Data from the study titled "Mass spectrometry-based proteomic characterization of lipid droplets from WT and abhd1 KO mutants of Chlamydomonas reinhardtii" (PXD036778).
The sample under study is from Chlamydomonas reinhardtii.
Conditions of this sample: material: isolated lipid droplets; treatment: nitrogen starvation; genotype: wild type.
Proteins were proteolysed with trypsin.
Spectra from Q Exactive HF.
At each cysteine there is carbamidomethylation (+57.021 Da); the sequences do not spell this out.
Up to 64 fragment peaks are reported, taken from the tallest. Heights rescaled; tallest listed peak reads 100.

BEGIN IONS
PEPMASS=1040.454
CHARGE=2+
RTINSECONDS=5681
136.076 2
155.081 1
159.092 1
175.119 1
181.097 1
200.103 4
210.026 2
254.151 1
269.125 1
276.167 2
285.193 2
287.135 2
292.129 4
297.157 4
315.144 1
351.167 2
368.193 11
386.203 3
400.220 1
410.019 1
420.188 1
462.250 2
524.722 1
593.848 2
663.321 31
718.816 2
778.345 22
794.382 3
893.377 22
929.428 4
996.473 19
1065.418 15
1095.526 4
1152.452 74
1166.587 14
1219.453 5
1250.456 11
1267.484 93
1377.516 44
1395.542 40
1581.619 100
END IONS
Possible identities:
  GAAISVWQN[Deamidated]SGDDDSNWTR (highly likely, 95%)
Elemental formula: C87H126N26O34 | Matched intensity: 75% | Backbone bonds with an ion: 13 of 18 | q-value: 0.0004
Labelled peaks:
1581.62 y13
1267.48 y11
1152.45 y10
1395.54 y12
663.32 y5
893.38 y7
778.35 y6
1065.42 y9
1250.46 y11-NH3
200.10 b3
276.17 y2
462.25 y3
175.12 y1
159.09 imm(W)
315.14 WQ internal
400.22 b5